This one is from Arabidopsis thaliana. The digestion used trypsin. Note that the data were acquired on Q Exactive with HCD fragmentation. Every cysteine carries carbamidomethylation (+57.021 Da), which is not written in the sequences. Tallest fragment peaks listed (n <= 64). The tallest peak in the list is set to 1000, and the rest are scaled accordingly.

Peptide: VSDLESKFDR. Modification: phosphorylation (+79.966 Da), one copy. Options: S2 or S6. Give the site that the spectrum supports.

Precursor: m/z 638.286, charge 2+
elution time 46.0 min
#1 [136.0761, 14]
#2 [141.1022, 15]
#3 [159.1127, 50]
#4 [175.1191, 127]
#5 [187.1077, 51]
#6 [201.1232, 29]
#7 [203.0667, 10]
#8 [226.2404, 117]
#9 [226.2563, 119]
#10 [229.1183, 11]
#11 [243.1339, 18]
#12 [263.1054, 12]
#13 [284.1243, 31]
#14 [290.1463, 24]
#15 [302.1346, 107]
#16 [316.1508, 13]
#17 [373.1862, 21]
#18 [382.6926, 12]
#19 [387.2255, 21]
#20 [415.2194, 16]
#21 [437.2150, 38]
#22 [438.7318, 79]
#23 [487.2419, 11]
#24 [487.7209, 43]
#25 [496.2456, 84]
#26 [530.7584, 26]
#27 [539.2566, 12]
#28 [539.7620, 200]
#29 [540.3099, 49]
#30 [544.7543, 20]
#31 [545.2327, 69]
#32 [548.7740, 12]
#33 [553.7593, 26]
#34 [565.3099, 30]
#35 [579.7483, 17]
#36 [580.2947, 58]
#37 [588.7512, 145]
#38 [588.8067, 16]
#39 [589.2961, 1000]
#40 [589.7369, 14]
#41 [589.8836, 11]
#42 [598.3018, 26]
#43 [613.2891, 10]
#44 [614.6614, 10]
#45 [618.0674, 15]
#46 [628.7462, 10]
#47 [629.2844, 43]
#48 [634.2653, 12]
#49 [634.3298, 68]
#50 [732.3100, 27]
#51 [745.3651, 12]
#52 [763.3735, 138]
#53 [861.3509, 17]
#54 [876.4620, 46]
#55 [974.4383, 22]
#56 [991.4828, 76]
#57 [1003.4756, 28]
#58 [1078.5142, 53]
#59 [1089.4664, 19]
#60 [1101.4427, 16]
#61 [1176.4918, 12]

Localized to S6: VSDLES[Phospho]KFDR. Compatible with b2 at 187.1077, b3 at 302.1346 and y8++ at 545.2327: S6. Not compatible: S2.

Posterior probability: 0.99
Assigned peaks:
a2: 159.1127
y1: 175.1191
b2: 187.1077
int DL-CO: 201.1232
int SD: 203.0667
int DL: 229.1183
int LE: 243.1339
int FD: 263.1054
b3-H2O: 284.1243
y2: 290.1463
b3: 302.1346
int SDL: 316.1508
a4: 387.2255
b4: 415.2194
y3: 437.2150
y7-H3PO4++: 438.7318
y7++: 487.7209
y8-H3PO4++: 496.2456
y9-H3PO4++: 539.7620
y8++: 545.2327
y4: 565.3099
y9-H2O++: 579.7483
y9++: 588.7512
precursor-H3PO4++: 589.2961
b6-H3PO4: 613.2891
precursor-H2O++: 629.2844
y5-H3PO4: 634.3298
y5: 732.3100
y6-H3PO4: 763.3735
y6: 861.3509
y7-H3PO4: 876.4620
y7: 974.4383
y8-H3PO4: 991.4828
b9-H3PO4: 1003.4756
y9-H3PO4: 1078.5142
y8: 1089.4664
b9: 1101.4427
y9: 1176.4918